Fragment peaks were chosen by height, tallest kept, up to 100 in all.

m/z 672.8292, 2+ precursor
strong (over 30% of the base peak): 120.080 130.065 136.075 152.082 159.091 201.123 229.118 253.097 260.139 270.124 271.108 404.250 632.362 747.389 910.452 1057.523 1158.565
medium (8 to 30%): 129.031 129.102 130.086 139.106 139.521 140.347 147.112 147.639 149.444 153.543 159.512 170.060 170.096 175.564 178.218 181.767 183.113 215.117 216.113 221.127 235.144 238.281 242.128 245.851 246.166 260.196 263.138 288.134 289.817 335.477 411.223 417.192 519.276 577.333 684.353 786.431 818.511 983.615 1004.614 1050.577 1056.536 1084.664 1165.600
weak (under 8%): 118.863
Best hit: WTFYN[Deamidated]LDGSIK
Estimated probability: 99%
Runners-up: none found
Mods: deamidation on N5
Chemical formula: C64H89N13O19
Calculated monoisotopic mass: 1343.6398 Da
Precursor mass error: +3.0 ppm
Share of listed intensity explained: 55%
Backbone bonds with an ion: 9 of 10
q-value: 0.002
Organism: Flavobacterium johnsoniae
Assigned peaks: immonium F at 120.080 | y1-H2O at 129.102 | y1-NH3 at 130.086 | immonium Y at 136.075 | y1 at 147.112 | immonium W at 159.091 | int. SI-H2O at 183.113 | int. SI at 201.123 | int. N[Deamidated]L at 229.118 | y5++ at 260.139 | y2 at 260.196 | b2-H2O at 270.124 | b2 at 288.134 | y4 at 404.250 | b3-H2O at 417.192 | y5 at 519.276 | y6 at 632.362 | y7 at 747.389 | y8 at 910.452 | y9 at 1057.523 | y10 at 1158.565

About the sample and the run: Organism: Flavobacterium johnsoniae UW101. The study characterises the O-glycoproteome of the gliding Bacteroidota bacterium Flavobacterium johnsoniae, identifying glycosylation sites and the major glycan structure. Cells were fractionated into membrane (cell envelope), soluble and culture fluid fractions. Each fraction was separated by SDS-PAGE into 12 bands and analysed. The protease here was trypsin. Data acquired on Orbitrap Fusion Lumos.